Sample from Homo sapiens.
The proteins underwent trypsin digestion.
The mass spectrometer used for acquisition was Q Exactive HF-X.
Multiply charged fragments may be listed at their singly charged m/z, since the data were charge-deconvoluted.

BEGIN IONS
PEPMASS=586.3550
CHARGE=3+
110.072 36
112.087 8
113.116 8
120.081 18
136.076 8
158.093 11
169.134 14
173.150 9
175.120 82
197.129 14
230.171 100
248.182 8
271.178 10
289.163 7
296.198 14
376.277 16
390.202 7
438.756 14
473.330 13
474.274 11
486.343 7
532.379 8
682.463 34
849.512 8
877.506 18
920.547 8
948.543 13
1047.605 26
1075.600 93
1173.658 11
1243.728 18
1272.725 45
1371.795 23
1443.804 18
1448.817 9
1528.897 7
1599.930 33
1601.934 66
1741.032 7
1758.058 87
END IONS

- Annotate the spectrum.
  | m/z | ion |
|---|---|
| 175.120 | y1+ +R |
| 486.343 | y4+ +VVI |
| 682.463 | y6+ +PV |
| 390.202 | b1+ +[TMT6plex]-C[Carbamidomethyl] |
| 438.756 | b3++ +K[TMT6plex]E |
| 474.274 | b4++ +A |
| 1075.600 | b5+ +Q |
| 158.093 | y1-NH3+ |
| 271.178 | y2-NH3+ |
| 1047.605 | a5+ |
| 296.198 | int. PVV |
| 112.087 | immonium R-NH3 |
| 230.171 | cleaved tag |

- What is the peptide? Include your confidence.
  [TMT6plex]-C[Carbamidomethyl]K[TMT6plex]EAQPVVVIR, secure, 99%

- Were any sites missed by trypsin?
  No cut occurred after K2, so the count is 1.